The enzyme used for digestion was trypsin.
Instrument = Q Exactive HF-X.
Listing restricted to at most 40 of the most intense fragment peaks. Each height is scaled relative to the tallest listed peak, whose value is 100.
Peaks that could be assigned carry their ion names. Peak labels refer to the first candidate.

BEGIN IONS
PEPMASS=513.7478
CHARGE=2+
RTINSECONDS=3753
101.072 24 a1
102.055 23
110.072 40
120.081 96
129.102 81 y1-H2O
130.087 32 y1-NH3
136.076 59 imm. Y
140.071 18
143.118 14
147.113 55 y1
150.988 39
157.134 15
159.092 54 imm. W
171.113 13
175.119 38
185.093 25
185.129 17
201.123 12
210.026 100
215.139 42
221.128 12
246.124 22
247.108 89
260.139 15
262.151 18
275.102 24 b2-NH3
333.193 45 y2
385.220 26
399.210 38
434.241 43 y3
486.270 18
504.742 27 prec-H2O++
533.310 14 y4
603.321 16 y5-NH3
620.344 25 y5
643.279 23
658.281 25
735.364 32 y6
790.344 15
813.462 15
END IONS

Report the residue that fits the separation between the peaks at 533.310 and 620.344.
The spacing of 87.034 matches serine (S), whose residue mass is 87.032.

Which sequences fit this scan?
QYDSVTWK
Assignment confidence: 0.99
Could also be: none close